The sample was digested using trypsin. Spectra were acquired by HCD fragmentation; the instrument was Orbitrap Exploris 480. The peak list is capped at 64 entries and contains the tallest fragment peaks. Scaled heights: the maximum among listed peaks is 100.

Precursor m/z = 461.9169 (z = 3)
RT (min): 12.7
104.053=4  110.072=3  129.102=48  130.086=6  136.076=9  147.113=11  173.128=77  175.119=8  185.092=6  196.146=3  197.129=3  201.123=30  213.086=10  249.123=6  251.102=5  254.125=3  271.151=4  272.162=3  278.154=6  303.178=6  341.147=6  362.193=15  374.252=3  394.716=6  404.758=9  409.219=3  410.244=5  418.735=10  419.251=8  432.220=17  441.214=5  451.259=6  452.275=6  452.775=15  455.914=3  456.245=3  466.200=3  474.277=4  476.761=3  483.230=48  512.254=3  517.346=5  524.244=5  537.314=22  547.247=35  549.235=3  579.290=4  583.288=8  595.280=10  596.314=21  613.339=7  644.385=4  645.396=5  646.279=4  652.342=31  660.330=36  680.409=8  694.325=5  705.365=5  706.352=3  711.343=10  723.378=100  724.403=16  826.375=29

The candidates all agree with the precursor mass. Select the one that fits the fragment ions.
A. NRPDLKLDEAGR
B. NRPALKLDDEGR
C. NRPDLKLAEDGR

A = NRPDLKLDEAGR. The b and y ion matches total 13 for A, 3 for B and 10 for C.

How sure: confident, 99%
Fragment assignments:
| m/z | ion |
|---|---|
| 175.119 | y1 |
| 303.178 | y3 |
| 432.220 | y4 |
| 547.247 | y5 |
| 660.330 | y6 |
| 394.716 | y7²⁺ |
| 451.259 | y8²⁺ |
| 271.151 | b2 |
| 483.230 | b4 |
| 596.314 | b5 |
| 724.403 | b6 |
| 419.251 | b7²⁺ |
| 476.761 | b8²⁺ |
| 254.125 | b2-NH3 |
| 466.200 | b4-NH3 |
| 579.290 | b5-NH3 |
| 410.244 | b7-H2O²⁺ |
| 455.914 | p-H2O³⁺ |
| 456.245 | p-NH3³⁺ |